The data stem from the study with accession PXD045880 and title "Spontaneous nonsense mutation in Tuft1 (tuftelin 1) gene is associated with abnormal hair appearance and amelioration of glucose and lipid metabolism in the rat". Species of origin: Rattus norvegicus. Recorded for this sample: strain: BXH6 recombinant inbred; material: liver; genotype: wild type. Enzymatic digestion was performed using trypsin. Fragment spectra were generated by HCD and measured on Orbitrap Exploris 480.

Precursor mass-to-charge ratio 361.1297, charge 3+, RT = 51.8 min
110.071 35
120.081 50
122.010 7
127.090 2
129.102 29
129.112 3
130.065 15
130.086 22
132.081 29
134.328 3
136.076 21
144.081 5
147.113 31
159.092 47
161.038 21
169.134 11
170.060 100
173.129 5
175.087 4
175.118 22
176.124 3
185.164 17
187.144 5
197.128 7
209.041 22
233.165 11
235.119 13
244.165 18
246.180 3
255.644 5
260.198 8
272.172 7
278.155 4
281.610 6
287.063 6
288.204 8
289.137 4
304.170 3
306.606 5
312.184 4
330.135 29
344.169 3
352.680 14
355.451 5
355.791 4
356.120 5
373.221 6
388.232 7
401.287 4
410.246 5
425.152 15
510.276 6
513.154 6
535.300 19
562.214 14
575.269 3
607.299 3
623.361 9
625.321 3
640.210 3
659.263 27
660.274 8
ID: WSC[Methylthio]PHC[Methylthio]EK, probability 95%
Molecular formula: C44H64N12O12S4 | Precursor error: +2.1 ppm | Matched intensity: 32% | Cleavages seen: 4 of 7 | Measured neutral mass: 1080.367 Da
Labelled peaks:
110.071: imm H
129.102: y1-H2O
130.086: y1-NH3
147.113: y1
159.092: imm W
281.610: y4²⁺
330.135: y5²⁺
355.451: prec-NH3³⁺
425.152: y3
562.214: y4
659.263: y5